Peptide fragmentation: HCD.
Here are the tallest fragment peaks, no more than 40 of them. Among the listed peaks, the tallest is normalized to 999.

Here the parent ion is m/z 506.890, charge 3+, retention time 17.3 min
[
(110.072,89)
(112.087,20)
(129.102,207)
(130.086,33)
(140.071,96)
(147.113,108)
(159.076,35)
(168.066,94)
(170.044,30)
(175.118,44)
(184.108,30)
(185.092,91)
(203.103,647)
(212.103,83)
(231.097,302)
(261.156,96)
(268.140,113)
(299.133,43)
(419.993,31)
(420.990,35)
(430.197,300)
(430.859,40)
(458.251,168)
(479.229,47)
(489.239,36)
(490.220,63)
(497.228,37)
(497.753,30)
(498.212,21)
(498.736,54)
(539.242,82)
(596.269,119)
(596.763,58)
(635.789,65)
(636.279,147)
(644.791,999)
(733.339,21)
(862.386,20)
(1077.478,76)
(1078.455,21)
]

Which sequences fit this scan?
1) TEPNSQEDKNDGGK | probable

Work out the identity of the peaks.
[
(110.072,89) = unassigned
(112.087,20) = unassigned
(129.102,207) = y1-H2O
(130.086,33) = y1-NH3
(140.071,96) = unassigned
(147.113,108) = y1
(159.076,35) = unassigned
(168.066,94) = unassigned
(170.044,30) = unassigned
(175.118,44) = unassigned
(184.108,30) = PN-CO internal
(185.092,91) = unassigned
(203.103,647) = a2
(212.103,83) = PN internal
(231.097,302) = b2
(261.156,96) = y3
(268.140,113) = unassigned
(299.133,43) = PNS internal
(419.993,31) = unassigned
(420.990,35) = unassigned
(430.197,300) = y12^3+
(430.859,40) = unassigned
(458.251,168) = unassigned
(479.229,47) = unassigned
(489.239,36) = unassigned
(490.220,63) = y5
(497.228,37) = unassigned
(497.753,30) = unassigned
(498.212,21) = unassigned
(498.736,54) = unassigned
(539.242,82) = y10^2+
(596.269,119) = y11^2+
(596.763,58) = unassigned
(635.789,65) = y12-H2O^2+
(636.279,147) = y12-NH3^2+
(644.791,999) = y12^2+
(733.339,21) = y7
(862.386,20) = y8
(1077.478,76) = y10
(1078.455,21) = unassigned
]